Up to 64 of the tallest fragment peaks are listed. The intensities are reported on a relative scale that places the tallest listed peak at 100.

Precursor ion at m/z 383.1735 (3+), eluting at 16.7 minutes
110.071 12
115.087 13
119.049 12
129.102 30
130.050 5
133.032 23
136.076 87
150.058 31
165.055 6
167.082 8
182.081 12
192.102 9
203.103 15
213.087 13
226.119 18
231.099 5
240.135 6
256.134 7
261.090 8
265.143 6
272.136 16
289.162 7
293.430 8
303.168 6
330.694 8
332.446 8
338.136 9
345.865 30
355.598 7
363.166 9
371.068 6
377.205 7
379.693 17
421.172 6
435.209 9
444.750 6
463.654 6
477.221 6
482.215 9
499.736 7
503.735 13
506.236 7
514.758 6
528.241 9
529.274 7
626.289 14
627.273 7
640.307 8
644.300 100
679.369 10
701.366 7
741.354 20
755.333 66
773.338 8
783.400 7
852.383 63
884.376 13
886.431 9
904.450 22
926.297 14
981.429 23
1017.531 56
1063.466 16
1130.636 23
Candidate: RDKEDPQEM, probability 99%
Monoisotopic mass: 1146.4975 Da; Share of listed intensity explained: 30%; Backbone bonds with an ion: 6 of 8; Protein: Sp110 nuclear body protein (SP110, Q9HB58); Protein positions: 233-241; Species: Homo sapiens; Measured neutral mass: 1146.499 Da; Stretches of unproven order: R1-D2, K3-E4
Identified fragments:
* 150.06 = y1
* 256.13 = b4-H2O^2
* 261.09 = y2-H2O
* 265.14 = b4^2
* 272.14 = b2
* 435.21 = b7^2
* 499.74 = b8^2
* 529.27 = b4
* 626.29 = b5-H2O
* 627.27 = b5-NH3
* 644.30 = b5
* 741.35 = b6
* 852.38 = b7-NH3
* 981.43 = b8-NH3

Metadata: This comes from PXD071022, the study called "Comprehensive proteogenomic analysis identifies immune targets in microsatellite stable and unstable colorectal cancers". Sample: Homo sapiens. Sample conditions: material: primary tumor tissue (large intestine); clinical group: colorectal adenocarcinoma; extract: HLA class I peptides (W6/32 immunoprecipitation). Was there a digestion step? No, the peptides were measured without protease treatment. For these measurements the instrument was Orbitrap Ascend.